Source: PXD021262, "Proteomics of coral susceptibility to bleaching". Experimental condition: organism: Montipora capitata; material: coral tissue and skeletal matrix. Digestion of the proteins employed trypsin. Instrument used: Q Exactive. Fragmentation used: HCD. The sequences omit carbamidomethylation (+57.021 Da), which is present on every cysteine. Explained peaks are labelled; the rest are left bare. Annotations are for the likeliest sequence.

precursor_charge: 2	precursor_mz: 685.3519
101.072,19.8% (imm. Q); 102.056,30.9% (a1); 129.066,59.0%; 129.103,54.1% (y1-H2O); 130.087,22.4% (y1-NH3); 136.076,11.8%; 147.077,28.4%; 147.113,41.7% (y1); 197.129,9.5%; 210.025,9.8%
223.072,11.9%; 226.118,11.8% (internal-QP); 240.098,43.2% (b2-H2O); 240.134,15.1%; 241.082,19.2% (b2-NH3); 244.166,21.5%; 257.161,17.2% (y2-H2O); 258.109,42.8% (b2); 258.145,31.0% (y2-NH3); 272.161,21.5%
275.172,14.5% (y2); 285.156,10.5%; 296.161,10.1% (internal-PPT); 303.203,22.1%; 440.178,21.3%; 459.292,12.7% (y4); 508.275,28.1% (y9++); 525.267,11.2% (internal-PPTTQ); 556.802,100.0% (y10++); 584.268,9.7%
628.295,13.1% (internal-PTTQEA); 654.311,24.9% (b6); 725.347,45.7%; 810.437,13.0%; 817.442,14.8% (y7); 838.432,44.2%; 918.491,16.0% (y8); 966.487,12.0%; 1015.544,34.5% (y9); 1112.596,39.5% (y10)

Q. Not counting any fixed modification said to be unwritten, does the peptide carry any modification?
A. No reportable modification.

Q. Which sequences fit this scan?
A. EQPPTTQEAIQK [99%]

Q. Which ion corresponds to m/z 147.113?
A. Assignment for m/z 147.113: y1, i.e. the last residue (K), charge 1+.